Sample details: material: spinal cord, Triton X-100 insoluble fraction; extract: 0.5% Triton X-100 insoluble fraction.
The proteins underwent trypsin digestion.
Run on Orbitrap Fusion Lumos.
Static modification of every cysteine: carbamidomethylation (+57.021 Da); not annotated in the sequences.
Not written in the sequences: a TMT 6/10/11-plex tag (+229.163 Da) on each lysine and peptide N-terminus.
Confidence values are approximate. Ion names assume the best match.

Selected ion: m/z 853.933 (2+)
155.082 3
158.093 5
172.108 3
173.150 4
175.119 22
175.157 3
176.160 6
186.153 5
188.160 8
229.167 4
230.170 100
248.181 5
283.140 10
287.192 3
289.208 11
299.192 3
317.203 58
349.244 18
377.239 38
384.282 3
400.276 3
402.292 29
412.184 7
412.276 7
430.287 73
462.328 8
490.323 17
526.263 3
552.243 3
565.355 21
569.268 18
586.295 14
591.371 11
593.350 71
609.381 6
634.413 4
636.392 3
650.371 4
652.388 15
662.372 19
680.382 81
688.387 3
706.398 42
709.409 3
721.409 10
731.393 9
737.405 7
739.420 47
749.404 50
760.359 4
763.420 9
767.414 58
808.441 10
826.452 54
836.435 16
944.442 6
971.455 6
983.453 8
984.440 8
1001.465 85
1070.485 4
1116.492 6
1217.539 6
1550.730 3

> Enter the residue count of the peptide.
The peptide has 14 residues.

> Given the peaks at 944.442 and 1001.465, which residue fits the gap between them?
Spacing 57.023 -> glycine (G), residue mass 57.021.

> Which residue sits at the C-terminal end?
Arginine (R)

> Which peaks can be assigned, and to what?
y1 +R 175.119, y5 586.295, y7 +SS 760.359, y9 +PS 944.442, y10 +G 1001.465, y11 +N[Deamidated] 1116.492, y12 +T 1217.539, b1 +F 377.239, b2 +L 490.323, b3 +T 591.371, b4 +N[Deamidated] 706.398, b5 +G 763.420, y1-NH3 158.093, y5-NH3 569.268, y10-H2O 983.453, y10-NH3 984.440, b4-H2O 688.387, a1 349.244, a2 462.328, int(PGQ) 283.140, int(PGQE) 412.184, intact tag 230.170

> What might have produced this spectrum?
FLTN[Deamidated]GPSSSPGQER
Certainty: 0.99

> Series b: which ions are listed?
b1, b2, b3, b4 and b5.